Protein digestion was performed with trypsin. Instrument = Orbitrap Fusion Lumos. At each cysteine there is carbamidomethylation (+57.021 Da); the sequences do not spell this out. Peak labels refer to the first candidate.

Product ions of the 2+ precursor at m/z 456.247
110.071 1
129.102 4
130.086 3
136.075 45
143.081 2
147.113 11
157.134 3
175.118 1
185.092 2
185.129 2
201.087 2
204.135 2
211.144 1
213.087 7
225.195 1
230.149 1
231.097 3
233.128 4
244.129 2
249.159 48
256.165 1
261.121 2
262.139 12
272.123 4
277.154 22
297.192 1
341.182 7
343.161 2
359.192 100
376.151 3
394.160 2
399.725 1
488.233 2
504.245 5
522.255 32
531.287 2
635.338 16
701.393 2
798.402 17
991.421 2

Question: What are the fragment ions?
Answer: y1-18 (129.102) | y1-17 (130.086) | imm. Y (136.075) | y1 (147.113) | internal PD-28 (185.092) | internal PD (213.087) | internal YP-28 (233.128) | y2-18 (244.129) | a2 (249.159) | internal YP (261.121) | y2 (262.139) | b2 (277.154) | y3-18 (341.182) | y3 (359.192) | internal YPD (376.151) | y4-18 (504.245) | y4 (522.255) | y5 (635.338) | y6 (798.402)

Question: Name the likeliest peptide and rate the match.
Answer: IYIYPDK
Est. probability: 0.99